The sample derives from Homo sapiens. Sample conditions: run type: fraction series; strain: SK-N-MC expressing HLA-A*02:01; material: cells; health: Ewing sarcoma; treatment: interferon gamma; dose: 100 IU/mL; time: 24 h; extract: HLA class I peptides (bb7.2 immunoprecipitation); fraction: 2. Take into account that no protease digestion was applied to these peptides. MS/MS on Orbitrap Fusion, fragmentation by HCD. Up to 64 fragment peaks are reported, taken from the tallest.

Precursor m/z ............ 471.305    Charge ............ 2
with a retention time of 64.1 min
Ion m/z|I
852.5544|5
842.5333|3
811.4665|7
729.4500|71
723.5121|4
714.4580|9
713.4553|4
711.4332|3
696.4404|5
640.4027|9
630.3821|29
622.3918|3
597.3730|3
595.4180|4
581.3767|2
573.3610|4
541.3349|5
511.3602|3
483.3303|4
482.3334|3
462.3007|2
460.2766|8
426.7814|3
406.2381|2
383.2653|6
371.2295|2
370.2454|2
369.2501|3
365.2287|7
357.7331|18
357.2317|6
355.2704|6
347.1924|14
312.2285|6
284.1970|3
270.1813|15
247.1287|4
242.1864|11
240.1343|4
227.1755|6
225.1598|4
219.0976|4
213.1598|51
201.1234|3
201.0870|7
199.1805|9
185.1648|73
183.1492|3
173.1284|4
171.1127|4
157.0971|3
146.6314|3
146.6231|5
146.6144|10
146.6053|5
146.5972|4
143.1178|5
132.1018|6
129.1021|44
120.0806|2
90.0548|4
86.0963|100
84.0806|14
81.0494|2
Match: VIVGLLKEA
Reliability: near certain
Monoisotopic mass: 940.5957 Da
Bonds covered: 8 of 8
Observed mass: 940.595 Da
Stretches of unproven order: none
Ions assigned: 86.10 = imm L/I, 185.16 = a2+, 729.45 = y7+, 213.16 = b2+, 129.10 = VG-CO internal, 630.38 = y6+, 270.18 = IVG internal, 347.19 = y3+, 84.08 = imm K-NH3, 242.19 = LK internal, 199.18 = LL-CO internal, 460.28 = y4+, 201.09 = y2-H2O+, 365.23 = y7++, 312.23 = b3+, 355.27 = LLK internal, 383.27 = IVGL internal, 227.18 = LL internal, 143.12 = GL-CO internal, 852.55 = b8+, 90.05 = y1+, 723.51 = b7+, 595.42 = b6+, 171.11 = GL internal, 573.36 = y5+, 219.10 = y2+, 482.33 = b5+, 842.53 = y8+, 284.20 = GLL internal, 157.10 = VG internal, 426.78 = b8++, 711.43 = y7-H2O+, 369.25 = b4+, 371.23 = LKE internal, 462.30 = prec-H2O++